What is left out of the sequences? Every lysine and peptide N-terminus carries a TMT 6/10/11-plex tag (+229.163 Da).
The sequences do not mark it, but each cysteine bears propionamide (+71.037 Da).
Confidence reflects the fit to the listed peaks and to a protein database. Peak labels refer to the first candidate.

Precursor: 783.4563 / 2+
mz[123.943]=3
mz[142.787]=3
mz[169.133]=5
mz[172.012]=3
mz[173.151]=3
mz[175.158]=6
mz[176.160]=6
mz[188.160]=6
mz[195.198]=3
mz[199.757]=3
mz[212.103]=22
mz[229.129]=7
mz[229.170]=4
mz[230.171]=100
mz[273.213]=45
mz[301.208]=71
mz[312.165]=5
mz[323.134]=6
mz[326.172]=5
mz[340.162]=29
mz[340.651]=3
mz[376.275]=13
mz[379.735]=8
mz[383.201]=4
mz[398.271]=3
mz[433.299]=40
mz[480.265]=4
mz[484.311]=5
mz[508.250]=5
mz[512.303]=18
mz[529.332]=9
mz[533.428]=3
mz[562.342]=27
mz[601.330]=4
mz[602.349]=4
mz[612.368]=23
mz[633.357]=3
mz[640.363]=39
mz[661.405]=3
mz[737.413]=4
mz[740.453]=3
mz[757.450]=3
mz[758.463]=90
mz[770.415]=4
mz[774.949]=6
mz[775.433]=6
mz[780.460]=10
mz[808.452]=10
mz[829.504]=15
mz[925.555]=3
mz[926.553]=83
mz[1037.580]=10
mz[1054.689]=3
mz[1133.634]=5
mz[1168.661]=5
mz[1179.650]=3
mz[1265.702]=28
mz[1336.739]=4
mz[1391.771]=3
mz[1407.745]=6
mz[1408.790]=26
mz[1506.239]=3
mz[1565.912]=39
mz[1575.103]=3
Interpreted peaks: PN internal = 212.103, tag ion = 230.171, a(1) = 273.213, b(1) = 301.208, PVE internal = 326.172, PNQ internal = 340.162, y(1) = 376.275, y(5)^2+ = 379.735, y(2) = 433.299, a(3) = 484.311, PNQPA internal = 508.250, b(3) = 512.303, y(3) = 562.342, a(4) = 612.368, y(10)^2+ = 633.357, b(4) = 640.363, y(4) = 661.405, b(5) = 737.413, y(5)-18 = 740.453, y(5) = 758.463, p-17^2+ = 774.949, a(6) = 780.460, b(6) = 808.452, y(6) = 829.504, y(7) = 926.553, y(8)-17 = 1037.580, b(9) = 1133.634, y(9) = 1168.661, y(10) = 1265.702, p = 1565.912
Best hit: APNQPAPVEGK (confidence 0.99)
Theoretical neutral mass: 1564.8979 Da; Error: +0.1 ppm; Explained intensity: 83%; Bonds covered: 10 of 10; Protein match: Reticulon-1 (Rtn1, Q8K0T0); Protein positions: 238-248; Protein's organism: Mus musculus; Residues the ladder does not order: none

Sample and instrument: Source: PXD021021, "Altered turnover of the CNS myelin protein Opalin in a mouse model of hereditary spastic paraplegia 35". Taxon: Mus musculus. Sample details: material: brain myelin; mixed conditions: wild type and FA2H knockout at 6, 13 and 17 months. Digestion enzyme: trypsin. The instrument was LTQ Orbitrap Velos. Fragments with a clear isotope pattern were recalculated as singly charged ions.